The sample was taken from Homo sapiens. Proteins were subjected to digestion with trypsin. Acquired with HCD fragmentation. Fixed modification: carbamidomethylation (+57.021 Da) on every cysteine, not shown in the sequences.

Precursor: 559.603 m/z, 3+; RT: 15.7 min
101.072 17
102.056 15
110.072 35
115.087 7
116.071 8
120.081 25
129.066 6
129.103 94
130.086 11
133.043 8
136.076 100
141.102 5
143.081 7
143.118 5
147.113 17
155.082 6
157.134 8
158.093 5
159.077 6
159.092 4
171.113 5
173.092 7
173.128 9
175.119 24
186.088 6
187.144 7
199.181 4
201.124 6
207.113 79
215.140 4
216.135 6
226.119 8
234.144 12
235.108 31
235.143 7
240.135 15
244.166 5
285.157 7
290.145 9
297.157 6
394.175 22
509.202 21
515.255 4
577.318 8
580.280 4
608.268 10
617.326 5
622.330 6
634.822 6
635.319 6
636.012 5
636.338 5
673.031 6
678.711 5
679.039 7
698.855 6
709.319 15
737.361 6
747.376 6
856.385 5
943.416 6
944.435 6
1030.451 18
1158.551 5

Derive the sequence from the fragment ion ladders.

The precursor's neutral mass is 1675.787 Da, given m/z 559.603 and charge 3+.

y fragments, read from the C-terminus, starting with one water and one proton (19.018):
y1 147.113: +128.095 = K
y2 234.144: +87.031 = S
y3 394.175: +160.031 = C(+57.02)
y4 509.202: +115.027 = D
y5 608.268: +99.066 = V
y6 709.319: +101.051 = T
y7 856.385: +147.066 = F
y8 943.416: +87.031 = S
y9 1030.451: +87.035 = S
y10 1158.551: +128.100 = K
From the last y ion up to MH+: 518.24 = unidentified residues

What the steps support is (518.24 Da)KSSFTVDCSK; they leave the rest open.

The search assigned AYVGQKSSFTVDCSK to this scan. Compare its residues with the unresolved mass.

518.24 = AYVGQ (calculated 518.249)
Its calculated mass is 1675.788 Da, and the precursor gives 1675.787.

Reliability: firm, 99%
Peak assignments:
147.113 → y1
234.144 → y2
394.175 → y3
509.202 → y4
608.268 → y5
709.319 → y6
856.385 → y7
943.416 → y8
1030.451 → y9
1158.551 → y10
235.108 → b2
129.103 → y1-H2O
130.086 → y1-NH3
216.135 → y2-H2O
207.113 → a2
158.093 → internal GQ-CO
173.128 → internal TV-CO
186.088 → internal GQ
201.124 → internal TV
285.157 → internal VGQ
101.072 → immonium Q
120.081 → immonium F
133.043 → immonium C(cam)
136.076 → immonium Y